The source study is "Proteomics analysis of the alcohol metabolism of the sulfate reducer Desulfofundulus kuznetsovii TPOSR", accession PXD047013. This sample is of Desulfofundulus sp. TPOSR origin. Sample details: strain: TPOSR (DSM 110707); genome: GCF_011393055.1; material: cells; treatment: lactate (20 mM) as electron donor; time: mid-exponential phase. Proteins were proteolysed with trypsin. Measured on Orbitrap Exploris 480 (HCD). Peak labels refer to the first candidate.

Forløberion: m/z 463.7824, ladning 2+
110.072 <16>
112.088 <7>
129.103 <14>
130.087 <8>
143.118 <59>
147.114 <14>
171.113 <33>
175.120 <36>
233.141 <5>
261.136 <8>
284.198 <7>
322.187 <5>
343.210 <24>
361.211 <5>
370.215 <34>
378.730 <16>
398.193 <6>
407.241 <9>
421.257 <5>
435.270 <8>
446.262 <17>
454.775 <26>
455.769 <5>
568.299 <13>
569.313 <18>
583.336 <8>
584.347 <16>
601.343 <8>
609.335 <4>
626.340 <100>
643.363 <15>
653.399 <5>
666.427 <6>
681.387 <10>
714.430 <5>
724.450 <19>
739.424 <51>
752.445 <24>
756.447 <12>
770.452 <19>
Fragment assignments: 112.09: immonium R-NH3; 143.12: a2; 171.11: b2; 175.12: y1; 284.20: b3; 322.19: y6^2+; 343.21: y3; 370.22: y7-NH3^2+; 378.73: y7^2+; 435.27: y8^2+; 454.78: precursor-H2O^2+; 569.31: y5-NH3; 584.35: b6; 626.34: y6-NH3; 643.36: y6; 724.45: a8; 739.42: y7-NH3; 752.45: b8; 756.45: y7
Call: GLLGSRPAR (prob. 0.98)
Error: +4.9 ppm | Bond coverage: 5 of 8 | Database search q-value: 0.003 | From protein: RNA-binding protein KhpB (khpB, A0A1M6D2K9) | Position in protein: 43-51 | Specificity: one end was not made by the enzyme